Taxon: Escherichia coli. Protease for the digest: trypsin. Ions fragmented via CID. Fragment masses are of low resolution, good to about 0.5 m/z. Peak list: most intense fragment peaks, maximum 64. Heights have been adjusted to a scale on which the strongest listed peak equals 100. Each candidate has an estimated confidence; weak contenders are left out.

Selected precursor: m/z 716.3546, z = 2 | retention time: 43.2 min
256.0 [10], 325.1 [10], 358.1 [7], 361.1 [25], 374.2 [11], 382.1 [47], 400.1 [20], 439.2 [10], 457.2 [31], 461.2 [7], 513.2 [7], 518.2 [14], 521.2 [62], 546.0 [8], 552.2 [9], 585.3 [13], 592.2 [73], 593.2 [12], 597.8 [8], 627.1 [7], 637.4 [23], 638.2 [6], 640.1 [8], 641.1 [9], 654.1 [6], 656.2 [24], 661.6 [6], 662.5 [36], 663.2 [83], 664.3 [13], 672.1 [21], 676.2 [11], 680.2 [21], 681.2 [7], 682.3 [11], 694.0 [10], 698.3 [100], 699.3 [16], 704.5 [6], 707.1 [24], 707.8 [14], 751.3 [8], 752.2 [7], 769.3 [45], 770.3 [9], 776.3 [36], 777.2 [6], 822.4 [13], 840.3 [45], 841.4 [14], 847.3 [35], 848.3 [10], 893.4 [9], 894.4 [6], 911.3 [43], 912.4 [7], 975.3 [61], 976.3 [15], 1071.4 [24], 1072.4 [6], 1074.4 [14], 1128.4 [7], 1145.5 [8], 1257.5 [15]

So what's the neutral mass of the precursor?
1430.695 Da; that is (m/z − 1.00728) times 2.

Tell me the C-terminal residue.
Residue: arginine (R).

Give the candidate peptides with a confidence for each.
SAQAVQALAAC[+57.0215]GER
Assignment confidence: secure, 99%
Runners-up: none

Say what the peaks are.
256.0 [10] none, 325.1 [10] none, 358.1 [7] b4, 361.1 [25] y3, 374.2 [11] none, 382.1 [47] none, 400.1 [20] none, 439.2 [10] b5-H2O, 457.2 [31] b5, 461.2 [7] none, 513.2 [7] none, 518.2 [14] none, 521.2 [62] y4, 546.0 [8] none, 552.2 [9] none, 585.3 [13] b6, 592.2 [73] y5, 593.2 [12] y5+i, 597.8 [8] none, 627.1 [7] none, 637.4 [23] y12²⁺, 638.2 [6] none, 640.1 [8] none, 641.1 [9] none, 654.1 [6] none, 656.2 [24] b7, 661.6 [6] none, 662.5 [36] none, 663.2 [83] y6, 664.3 [13] y6+i, 672.1 [21] none, 676.2 [11] none, 680.2 [21] none, 681.2 [7] none, 682.3 [11] none, 694.0 [10] none, 698.3 [100] none, 699.3 [16] none, 704.5 [6] none, 707.1 [24] prec-H2O²⁺, 707.8 [14] none, 751.3 [8] b8-H2O, 752.2 [7] none, 769.3 [45] b8, 770.3 [9] b8+i, 776.3 [36] y7, 777.2 [6] y7+i, 822.4 [13] b9-H2O, 840.3 [45] b9, 841.4 [14] b9+i, 847.3 [35] y8, 848.3 [10] y8+i, 893.4 [9] b10-H2O, 894.4 [6] none, 911.3 [43] b10, 912.4 [7] b10+i, 975.3 [61] y9, 976.3 [15] y9+i, 1071.4 [24] b11, 1072.4 [6] b11+i, 1074.4 [14] y10, 1128.4 [7] none, 1145.5 [8] y11, 1257.5 [15] b13

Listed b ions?
b4, b5, b6, b7, b8, b9, b10, b11 and b13.

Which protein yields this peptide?
Glutaredoxin 4 (grxD, P0AC71), residues 33 to 46.

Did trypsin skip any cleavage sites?
Zero missed sites.

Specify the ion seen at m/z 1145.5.
The annotation at m/z 1145.5 is y11, which stands for the last 11 residues (AVQALAACGER), charge 1+.